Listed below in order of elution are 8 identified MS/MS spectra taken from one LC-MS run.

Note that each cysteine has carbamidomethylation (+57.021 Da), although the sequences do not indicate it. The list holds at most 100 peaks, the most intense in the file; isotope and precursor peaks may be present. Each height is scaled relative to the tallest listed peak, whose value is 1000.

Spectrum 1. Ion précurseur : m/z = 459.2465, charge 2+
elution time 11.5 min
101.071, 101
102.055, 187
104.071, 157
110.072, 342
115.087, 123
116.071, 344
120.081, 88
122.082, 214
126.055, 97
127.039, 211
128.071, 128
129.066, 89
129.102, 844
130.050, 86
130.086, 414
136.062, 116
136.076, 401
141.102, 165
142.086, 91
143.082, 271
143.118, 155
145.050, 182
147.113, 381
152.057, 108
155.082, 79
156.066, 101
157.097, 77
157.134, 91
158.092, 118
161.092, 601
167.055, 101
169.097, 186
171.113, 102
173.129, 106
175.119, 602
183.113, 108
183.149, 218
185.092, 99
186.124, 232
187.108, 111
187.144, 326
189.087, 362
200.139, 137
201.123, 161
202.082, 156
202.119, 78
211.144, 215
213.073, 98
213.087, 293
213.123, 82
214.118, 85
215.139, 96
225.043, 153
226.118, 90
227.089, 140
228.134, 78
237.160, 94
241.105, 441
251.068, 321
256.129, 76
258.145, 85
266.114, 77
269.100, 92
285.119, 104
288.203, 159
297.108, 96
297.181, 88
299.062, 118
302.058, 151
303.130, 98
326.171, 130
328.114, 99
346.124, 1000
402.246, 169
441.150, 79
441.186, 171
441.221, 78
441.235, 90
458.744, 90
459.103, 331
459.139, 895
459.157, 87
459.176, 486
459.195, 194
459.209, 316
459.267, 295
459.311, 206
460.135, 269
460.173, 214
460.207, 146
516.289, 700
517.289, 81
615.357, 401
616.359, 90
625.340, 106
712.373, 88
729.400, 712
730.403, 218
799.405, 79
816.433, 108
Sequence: TSNVNNLR, 0.99
Elemental formula: C36H64N14O14
Explained intensity: 23%
Annotation:
mz,ion
175.119,y1 +R
288.203,y2 +L
402.246,y3 +N
516.289,y4 +N
615.357,y5 +V
729.400,y6 +N
816.433,y7 +S
189.087,b2 +TS
303.130,b3 +N
158.092,y1-NH3
712.373,y6-NH3
799.405,y7-NH3
285.119,b3-H2O
161.092,a2
517.289,y4 isotope
616.359,y5 isotope
730.403,y6 isotope

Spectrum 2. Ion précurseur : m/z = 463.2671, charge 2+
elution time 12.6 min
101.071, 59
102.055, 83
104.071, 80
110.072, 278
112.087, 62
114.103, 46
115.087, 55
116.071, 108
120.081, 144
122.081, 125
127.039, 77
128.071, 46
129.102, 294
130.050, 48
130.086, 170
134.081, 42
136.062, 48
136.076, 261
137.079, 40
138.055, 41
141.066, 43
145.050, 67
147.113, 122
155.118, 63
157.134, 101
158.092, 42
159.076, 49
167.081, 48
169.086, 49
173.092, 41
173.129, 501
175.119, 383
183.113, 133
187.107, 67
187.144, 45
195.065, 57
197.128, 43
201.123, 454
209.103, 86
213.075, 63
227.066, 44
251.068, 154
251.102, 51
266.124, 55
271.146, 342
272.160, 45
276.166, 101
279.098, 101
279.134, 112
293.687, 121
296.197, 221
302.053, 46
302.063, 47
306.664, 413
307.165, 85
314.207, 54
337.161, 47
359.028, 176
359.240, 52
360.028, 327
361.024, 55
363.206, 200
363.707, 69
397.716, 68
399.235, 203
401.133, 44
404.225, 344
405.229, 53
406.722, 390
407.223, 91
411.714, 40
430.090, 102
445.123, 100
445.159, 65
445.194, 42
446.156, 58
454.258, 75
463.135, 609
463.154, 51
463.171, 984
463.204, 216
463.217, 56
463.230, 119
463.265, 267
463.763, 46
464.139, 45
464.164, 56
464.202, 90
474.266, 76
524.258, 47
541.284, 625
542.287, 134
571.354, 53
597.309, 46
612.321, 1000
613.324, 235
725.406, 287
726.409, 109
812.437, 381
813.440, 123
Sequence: LSIAHQTR, 0.99
Elemental formula: C39H68N14O12
Explained intensity: 53%
Annotation:
mz,ion
175.119,y1 +R
276.166,y2 +T
404.225,y3 +Q
541.284,y4 +H
271.146,y4^2
612.321,y5 +A
306.664,y5^2
725.406,y6 +I
363.206,y6^2
812.437,y7 +S
406.722,y7^2
201.123,b2 +LS
314.207,b3 +I
158.092,y1-NH3
524.258,y4-NH3
397.716,y7-H2O^2
183.113,b2-H2O
296.197,b3-H2O
173.129,a2
454.258,prec-H2O^2
463.265,prec^2
209.103,AH internal
266.124,HQ internal
272.160,SIA internal
337.161,AHQ internal
101.071,imm(Q)
110.072,imm(H)
112.087,imm(R-NH3)
307.165,y5^2 isotope
363.707,y6^2 isotope
405.229,y3 isotope
407.223,y7^2 isotope
463.763,prec^2 isotope
542.287,y4 isotope
613.324,y5 isotope
726.409,y6 isotope
813.440,y7 isotope

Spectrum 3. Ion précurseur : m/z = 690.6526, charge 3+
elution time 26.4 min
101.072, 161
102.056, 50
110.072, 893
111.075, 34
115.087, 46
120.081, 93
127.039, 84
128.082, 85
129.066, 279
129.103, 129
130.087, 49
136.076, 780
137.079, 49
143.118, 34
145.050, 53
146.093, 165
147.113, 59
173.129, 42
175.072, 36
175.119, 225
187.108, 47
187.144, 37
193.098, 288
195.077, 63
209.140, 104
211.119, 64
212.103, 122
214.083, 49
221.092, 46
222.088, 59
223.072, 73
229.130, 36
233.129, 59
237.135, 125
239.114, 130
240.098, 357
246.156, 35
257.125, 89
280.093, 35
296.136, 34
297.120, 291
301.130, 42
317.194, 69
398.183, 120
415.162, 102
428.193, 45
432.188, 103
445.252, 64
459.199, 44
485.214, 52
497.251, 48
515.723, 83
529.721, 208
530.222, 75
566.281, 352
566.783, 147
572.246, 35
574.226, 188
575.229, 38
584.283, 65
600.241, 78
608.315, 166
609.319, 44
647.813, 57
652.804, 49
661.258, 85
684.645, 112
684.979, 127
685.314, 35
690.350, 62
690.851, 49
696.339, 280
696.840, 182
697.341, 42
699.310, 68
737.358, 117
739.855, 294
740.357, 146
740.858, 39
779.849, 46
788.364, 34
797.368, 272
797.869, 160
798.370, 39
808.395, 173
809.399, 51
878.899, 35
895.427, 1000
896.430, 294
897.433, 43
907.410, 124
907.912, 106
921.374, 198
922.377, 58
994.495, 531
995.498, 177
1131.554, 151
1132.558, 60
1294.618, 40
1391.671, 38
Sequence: QQGYDSPYHVSAEYQAAR, 0.99
Elemental formula: C90H128N26O31
Explained intensity: 81%
Annotation:
mz,ion
175.119,y1 +R
246.156,y2 +A
317.194,y3 +A
445.252,y4 +Q
608.315,y5 +Y
737.358,y6 +E
808.395,y7 +A
895.427,y8 +S
994.495,y9 +V
1131.554,y10 +H
566.281,y10^2
1294.618,y11 +Y
647.813,y11^2
1391.671,y12 +P
696.339,y12^2
739.855,y13^2 +S
797.368,y14^2 +D
878.899,y15^2 +Y
907.410,y16^2 +G
257.125,b2 +QQ
788.364,y14-H2O^2
239.114,b2-H2O
240.098,b2-NH3
296.136,b3-H2O
297.120,b3-NH3
459.199,b4-H2O
574.226,b5-H2O
661.258,b6-H2O
921.374,b8-H2O
529.721,b9-H2O^2
101.072,a1
229.130,a2
684.645,prec-H2O^3
187.108,VS internal
193.098,GY-CO internal
209.140,HV-CO internal
221.092,GY internal
237.135,HV internal
301.130,YH internal
398.183,PYH internal
485.214,SPYH internal
497.251,PYHV internal
584.283,PYHVS internal
102.056,imm(E)
110.072,imm(H)
136.076,imm(Y)
111.075,imm(H) isotope
137.079,imm(Y) isotope
530.222,b9-H2O^2 isotope
566.783,y10^2 isotope
575.229,b5-H2O isotope
609.319,y5 isotope
684.979,prec-H2O^3 isotope
685.314,prec-H2O^3 2nd isotope
696.840,y12^2 isotope
697.341,y12^2 2nd isotope
740.357,y13^2 isotope
740.858,y13^2 2nd isotope
797.869,y14^2 isotope
798.370,y14^2 2nd isotope
809.399,y7 isotope
896.430,y8 isotope
897.433,y8 2nd isotope
907.912,y16^2 isotope
922.377,b8-H2O isotope
995.498,y9 isotope
1132.558,y10 isotope

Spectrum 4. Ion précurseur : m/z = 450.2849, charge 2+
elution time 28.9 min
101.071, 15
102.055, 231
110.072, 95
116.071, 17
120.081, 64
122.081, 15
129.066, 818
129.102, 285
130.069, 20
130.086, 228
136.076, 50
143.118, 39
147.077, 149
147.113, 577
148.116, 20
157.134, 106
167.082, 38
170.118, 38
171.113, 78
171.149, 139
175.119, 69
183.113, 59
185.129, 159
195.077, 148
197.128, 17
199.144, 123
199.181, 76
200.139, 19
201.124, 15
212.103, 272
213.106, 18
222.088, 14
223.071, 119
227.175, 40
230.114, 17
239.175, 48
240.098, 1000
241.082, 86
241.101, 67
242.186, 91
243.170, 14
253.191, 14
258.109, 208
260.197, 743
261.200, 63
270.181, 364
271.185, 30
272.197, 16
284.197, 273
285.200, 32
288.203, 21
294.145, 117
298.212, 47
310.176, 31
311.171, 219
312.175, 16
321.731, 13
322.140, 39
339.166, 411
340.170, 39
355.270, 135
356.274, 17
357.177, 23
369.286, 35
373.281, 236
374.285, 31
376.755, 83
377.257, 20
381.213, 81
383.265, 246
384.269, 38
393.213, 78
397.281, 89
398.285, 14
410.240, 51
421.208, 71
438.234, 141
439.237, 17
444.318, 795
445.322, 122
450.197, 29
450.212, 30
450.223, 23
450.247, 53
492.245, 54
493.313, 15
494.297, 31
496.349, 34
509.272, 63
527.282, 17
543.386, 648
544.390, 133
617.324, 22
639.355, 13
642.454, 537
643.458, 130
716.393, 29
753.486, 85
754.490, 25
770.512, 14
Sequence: EQVVAIIK, 0.99
Elemental formula: C41H74N10O12
Explained intensity: 74%
Annotation:
mz,ion
147.113,y1 +K
260.197,y2 +I
373.281,y3 +I
444.318,y4 +A
543.386,y5 +V
272.197,y5^2
642.454,y6 +V
321.731,y6^2
770.512,y7 +Q
258.109,b2 +EQ
357.177,b3 +V
527.282,b5 +VA
129.102,y1-H2O
130.086,y1-NH3
242.186,y2-H2O
243.170,y2-NH3
355.270,y3-H2O
753.486,y7-NH3
240.098,b2-H2O
241.082,b2-NH3
339.166,b3-H2O
438.234,b4-H2O
509.272,b5-H2O
102.055,a1
230.114,a2
143.118,VA-CO internal
157.134,AI-CO internal
171.113,VA internal
171.149,VV-CO internal
185.129,AI internal
199.144,VV internal
199.181,II-CO internal
227.175,II internal
270.181,VVA internal
284.197,VAI internal
298.212,AII internal
383.265,VVAI internal
397.281,VAII internal
101.071,imm(Q)
148.116,y1 isotope
241.101,b2-H2O isotope
261.200,y2 isotope
271.185,VVA internal isotope
285.200,VAI internal isotope
340.170,b3-H2O isotope
356.274,y3-H2O isotope
374.285,y3 isotope
384.269,VVAI internal isotope
398.285,VAII internal isotope
439.237,b4-H2O isotope
445.322,y4 isotope
544.390,y5 isotope
643.458,y6 isotope
754.490,y7-NH3 isotope

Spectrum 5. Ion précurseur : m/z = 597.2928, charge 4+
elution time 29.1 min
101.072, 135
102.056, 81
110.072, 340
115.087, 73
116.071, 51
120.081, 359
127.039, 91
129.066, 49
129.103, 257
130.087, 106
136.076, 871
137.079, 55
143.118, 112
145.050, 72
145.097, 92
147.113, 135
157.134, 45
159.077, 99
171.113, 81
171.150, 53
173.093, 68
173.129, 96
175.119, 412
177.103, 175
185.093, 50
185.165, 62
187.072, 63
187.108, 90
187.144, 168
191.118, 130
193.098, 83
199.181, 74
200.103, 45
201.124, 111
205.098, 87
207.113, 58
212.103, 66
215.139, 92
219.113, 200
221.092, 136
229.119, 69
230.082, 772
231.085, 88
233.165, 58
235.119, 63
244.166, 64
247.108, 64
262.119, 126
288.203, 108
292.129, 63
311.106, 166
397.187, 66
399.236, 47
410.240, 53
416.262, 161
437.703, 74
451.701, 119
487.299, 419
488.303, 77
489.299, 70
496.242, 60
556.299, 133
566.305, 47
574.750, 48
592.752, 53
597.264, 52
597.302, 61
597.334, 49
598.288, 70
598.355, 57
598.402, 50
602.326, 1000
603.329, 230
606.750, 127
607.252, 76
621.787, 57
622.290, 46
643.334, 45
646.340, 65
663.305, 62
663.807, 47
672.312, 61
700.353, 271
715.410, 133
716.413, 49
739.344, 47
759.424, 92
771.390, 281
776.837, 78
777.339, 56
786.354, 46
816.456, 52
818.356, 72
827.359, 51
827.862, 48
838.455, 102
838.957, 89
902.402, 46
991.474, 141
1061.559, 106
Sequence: YM[Oxidation]PNHAM[Oxidation]TPHISGTTIDAQLR, 0.98
Elemental formula: C101H160N30O33S2
Explained intensity: 39%
Annotation:
mz,ion
175.119,y1 +R
288.203,y2 +L
416.262,y3 +Q
487.299,y4 +A
602.326,y5 +D
715.410,y6 +I
816.456,y7 +T
1061.559,y10 +SGT
311.106,b2 +YM[Oxidation]
606.750,b10^2
399.236,y3-NH3
247.108,b2-CH4SO
776.837,b14-H2O^2
827.359,b15-H2O^2
101.072,imm(Q)
110.072,imm(H)
136.076,imm(Y)
137.079,imm(Y) isotope
488.303,y4 isotope
603.329,y5 isotope
607.252,b10^2 isotope
716.413,y6 isotope
777.339,b14-H2O^2 isotope
827.862,b15-H2O^2 isotope

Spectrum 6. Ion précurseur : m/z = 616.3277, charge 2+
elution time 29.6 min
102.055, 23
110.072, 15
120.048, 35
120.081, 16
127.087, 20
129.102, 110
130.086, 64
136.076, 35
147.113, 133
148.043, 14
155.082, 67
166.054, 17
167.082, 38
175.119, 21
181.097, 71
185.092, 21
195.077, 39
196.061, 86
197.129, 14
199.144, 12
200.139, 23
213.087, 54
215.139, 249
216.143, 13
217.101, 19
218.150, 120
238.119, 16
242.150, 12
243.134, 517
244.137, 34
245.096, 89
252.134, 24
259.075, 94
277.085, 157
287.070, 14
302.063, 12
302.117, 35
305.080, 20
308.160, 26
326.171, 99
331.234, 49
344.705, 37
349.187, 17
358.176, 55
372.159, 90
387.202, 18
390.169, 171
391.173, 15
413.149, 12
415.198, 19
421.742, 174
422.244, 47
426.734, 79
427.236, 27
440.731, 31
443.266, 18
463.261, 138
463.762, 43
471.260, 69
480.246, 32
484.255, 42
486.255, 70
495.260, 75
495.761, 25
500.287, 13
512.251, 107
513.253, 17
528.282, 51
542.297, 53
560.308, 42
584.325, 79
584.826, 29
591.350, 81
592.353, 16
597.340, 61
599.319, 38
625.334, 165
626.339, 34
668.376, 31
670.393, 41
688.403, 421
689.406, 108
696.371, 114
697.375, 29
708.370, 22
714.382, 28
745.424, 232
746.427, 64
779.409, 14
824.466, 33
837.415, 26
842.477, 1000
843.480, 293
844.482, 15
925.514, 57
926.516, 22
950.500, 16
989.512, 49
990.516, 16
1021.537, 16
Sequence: IEM[Oxidation]PGPPYLAK, 0.99
Elemental formula: C57H90N12O16S
Explained intensity: 81%
Annotation:
mz,ion
147.113,y1 +K
218.150,y2 +A
331.234,y3 +L
591.350,y5 +PY
688.403,y6 +P
344.705,y6^2
745.424,y7 +G
842.477,y8 +P
421.742,y8^2
989.512,y9 +M[Oxidation]
495.260,y9^2
243.134,b2 +IE
390.169,b3 +M[Oxidation]
129.102,y1-H2O
130.086,y1-NH3
200.139,y2-H2O
925.514,y9-CH4SO
463.261,y9-CH4SO^2
326.171,b3-CH4SO
372.159,b3-H2O
480.246,b5-CH4SO
837.415,b8-CH4SO
950.500,b9-CH4SO
1021.537,b10-CH4SO
215.139,a2
584.325,prec-CH4SO^2
127.087,PG-CO internal
155.082,PG internal
217.101,M[Oxidation]P-CO internal
245.096,M[Oxidation]P internal
252.134,PGP internal
259.075,EM[Oxidation]-H2O internal
277.085,EM[Oxidation] internal
302.117,M[Oxidation]PG internal
349.187,PGPP internal
358.176,PPY internal
415.198,GPPY internal
471.260,PPYL internal
512.251,PGPPY internal
542.297,PPYLA internal
625.334,PGPPYL internal
102.055,imm(E)
136.076,imm(Y)
216.143,a2 isotope
244.137,b2 isotope
391.173,b3 isotope
422.244,y8^2 isotope
463.762,y9-CH4SO^2 isotope
495.761,y9^2 isotope
513.253,PGPPY internal isotope
584.826,prec-CH4SO^2 isotope
592.353,y5 isotope
626.339,PGPPYL internal isotope
689.406,y6 isotope
746.427,y7 isotope
843.480,y8 isotope
844.482,y8 2nd isotope
926.516,y9-CH4SO isotope
990.516,y9 isotope

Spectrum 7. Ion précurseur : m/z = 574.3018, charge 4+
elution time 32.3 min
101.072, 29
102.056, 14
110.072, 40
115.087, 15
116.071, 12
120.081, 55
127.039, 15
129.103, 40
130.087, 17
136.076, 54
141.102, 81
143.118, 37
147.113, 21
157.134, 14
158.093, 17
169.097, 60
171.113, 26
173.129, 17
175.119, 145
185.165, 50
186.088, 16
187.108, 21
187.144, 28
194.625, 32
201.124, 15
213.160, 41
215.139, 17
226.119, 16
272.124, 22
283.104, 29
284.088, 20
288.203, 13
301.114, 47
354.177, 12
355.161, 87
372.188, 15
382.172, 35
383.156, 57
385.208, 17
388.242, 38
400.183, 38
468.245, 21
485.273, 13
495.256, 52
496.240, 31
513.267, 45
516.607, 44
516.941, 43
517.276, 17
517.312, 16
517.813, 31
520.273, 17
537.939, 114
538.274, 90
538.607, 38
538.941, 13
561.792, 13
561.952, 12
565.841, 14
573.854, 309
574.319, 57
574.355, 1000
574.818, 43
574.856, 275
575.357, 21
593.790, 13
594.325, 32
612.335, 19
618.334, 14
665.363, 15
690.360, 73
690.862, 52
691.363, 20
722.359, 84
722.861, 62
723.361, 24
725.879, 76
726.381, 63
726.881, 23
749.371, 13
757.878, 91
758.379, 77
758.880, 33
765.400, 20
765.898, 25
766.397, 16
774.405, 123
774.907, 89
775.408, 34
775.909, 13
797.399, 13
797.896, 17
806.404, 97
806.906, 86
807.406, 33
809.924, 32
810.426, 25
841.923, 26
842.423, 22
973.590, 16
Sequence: QGDVIVAPAGSIM[Oxidation]HLANTDGRR, 0.99
Elemental formula: C95H160N32O32S
Explained intensity: 54%
Annotation:
mz,ion
175.119,y1 +R
388.242,y3 +GR
194.625,y3^2
130.087,y3^3
520.273,y9^2
593.790,y10^2 +M[Oxidation]
722.359,y13^2 +GSI
757.878,y14^2 +A
806.404,y15^2 +P
537.939,y15^3
841.923,y16^2 +A
665.363,y19^3 +VIV
186.088,b2 +QG
301.114,b3 +D
400.183,b4 +V
513.267,b5 +I
612.335,b6 +V
561.792,y10-CH4SO^2
690.360,y13-CH4SO^2
725.879,y14-CH4SO^2
749.371,y14-NH3^2
774.405,y15-CH4SO^2
797.399,y15-H2O^2
797.896,y15-NH3^2
809.924,y16-CH4SO^2
283.104,b3-H2O
284.088,b3-NH3
382.172,b4-H2O
383.156,b4-NH3
495.256,b5-H2O
496.240,b5-NH3
594.325,b6-H2O
101.072,a1
158.093,a2
372.188,a4
485.273,a5
765.400,prec^3
141.102,AP-CO internal
143.118,VA-CO internal
169.097,AP internal
171.113,VA internal
173.129,SI-CO internal
185.165,VI-CO internal
201.124,SI internal
213.160,VI internal
226.119,PAG internal
272.124,GDV internal
385.208,GDVI internal
110.072,imm(H)
538.274,y15^3 isotope
538.607,y15^3 2nd isotope
538.941,y15^3 3rd isotope
690.862,y13-CH4SO^2 isotope
691.363,y13-CH4SO^2 2nd isotope
722.861,y13^2 isotope
723.361,y13^2 2nd isotope
726.381,y14-CH4SO^2 isotope
726.881,y14-CH4SO^2 2nd isotope
758.379,y14^2 isotope
758.880,y14^2 2nd isotope
774.907,y15-CH4SO^2 isotope
775.408,y15-CH4SO^2 2nd isotope
775.909,y15-CH4SO^2 3rd isotope
806.906,y15^2 isotope
807.406,y15^2 2nd isotope
810.426,y16-CH4SO^2 isotope
842.423,y16^2 isotope

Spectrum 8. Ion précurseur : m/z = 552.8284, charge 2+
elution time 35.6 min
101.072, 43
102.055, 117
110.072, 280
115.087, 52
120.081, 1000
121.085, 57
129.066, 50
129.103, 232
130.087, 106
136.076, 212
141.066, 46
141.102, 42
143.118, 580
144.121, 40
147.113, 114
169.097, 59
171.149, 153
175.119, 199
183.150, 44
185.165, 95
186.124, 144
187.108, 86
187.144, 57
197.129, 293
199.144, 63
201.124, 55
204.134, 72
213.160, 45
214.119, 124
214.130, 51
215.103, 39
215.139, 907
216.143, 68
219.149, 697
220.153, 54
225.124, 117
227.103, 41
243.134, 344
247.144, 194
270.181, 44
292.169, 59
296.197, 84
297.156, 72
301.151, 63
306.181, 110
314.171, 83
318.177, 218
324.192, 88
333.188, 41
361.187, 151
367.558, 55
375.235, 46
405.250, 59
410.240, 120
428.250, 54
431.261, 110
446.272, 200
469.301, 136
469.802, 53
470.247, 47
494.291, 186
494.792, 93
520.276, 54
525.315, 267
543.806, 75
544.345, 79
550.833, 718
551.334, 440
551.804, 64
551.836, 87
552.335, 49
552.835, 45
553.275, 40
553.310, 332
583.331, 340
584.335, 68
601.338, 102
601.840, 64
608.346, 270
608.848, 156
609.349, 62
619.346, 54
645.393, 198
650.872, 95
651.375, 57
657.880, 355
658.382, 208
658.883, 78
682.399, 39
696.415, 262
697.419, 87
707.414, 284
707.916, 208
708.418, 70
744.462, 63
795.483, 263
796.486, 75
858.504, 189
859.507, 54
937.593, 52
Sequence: FVNVTLINGK, 0.99
Elemental formula: C51H85N13O14
Explained intensity: 26%
Annotation:
mz,ion
147.113,y1 +K
204.134,y2 +G
318.177,y3 +N
431.261,y4 +I
544.345,y5 +L
645.393,y6 +T
744.462,y7 +V
858.504,y8 +N
247.144,b2 +FV
361.187,b3 +N
129.103,y1-H2O
130.087,y1-NH3
186.124,y2-H2O
187.108,y2-NH3
301.151,y3-NH3
219.149,a2
333.188,a3
428.250,NVTL internal
120.081,imm(F)
121.085,imm(F) isotope
220.153,a2 isotope
859.507,y8 isotope

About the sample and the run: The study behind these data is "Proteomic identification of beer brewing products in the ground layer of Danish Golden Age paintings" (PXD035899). Canvas samples extracted in GuHCl/TCEP/CAA/Tris at 80°C, LysC then trypsin digestion, C18 stage-tip cleanup; nanoLC C18 77 min gradient, DDA on Q Exactive HF (pilot top12, main top10) or Q Exactive HF-X. The sample: material: painting ground layer (canvas). Protease: trypsin. Instrument: Q Exactive HF, HCD.